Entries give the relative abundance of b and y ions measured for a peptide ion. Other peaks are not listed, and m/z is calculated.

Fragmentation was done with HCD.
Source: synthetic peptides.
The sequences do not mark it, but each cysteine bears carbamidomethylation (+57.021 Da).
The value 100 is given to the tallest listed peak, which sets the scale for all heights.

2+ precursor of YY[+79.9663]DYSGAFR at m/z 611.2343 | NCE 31
175.119	11	y1
322.187	8	y2
393.224	5	y3
407.100	39	b2
450.246	29	y4
522.127	51	b3
537.278	57	y5
685.191	2	b4
700.341	45	y6
815.368	100	y7
1058.398	53	y8

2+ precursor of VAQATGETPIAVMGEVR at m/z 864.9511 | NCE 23
274.187	6	y2
299.171	31	b3
370.208	25	b4
460.251	19	y4
471.256	25	b5
528.278	12	b6
591.292	44	y5
657.320	25	b7
690.360	12	y6
758.368	44	b8
761.397	12	y7
779.898	25	y15++
855.421	6	b9
968.505	6	b10
971.534	100	y9
1039.542	6	b11
1072.582	44	y10
1138.610	12	b12
1201.625	19	y11
1258.646	56	y12
1359.694	38	y13
1430.731	12	y14

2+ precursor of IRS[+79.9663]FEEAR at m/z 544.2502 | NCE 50
175.119	100	y1
246.156	86	y2
270.192	15	b2
375.199	18	y3
651.310	16	y5

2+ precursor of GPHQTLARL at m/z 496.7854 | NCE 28
155.081	4	b2
288.203	2	y2
292.140	16	b3
359.240	5	y3
419.748	100	y7++
420.199	5	b4
431.238	7	b8++
468.275	9	y8++
472.324	6	y4
521.247	2	b5
573.372	31	y5
634.331	2	b6
701.430	43	y6
705.368	1	b7
838.489	18	y7

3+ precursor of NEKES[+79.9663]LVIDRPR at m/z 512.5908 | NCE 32
175.119	52	y1
214.640	100	y3++
244.093	63	b2
272.172	41	y2
328.696	78	y5++
378.230	38	y6++
428.273	86	y3
434.772	80	y7++
501.230	56	b4
518.271	31	y8++
543.300	23	y4
646.840	95	y10++
656.384	28	y5
711.361	25	y11++
755.452	14	y6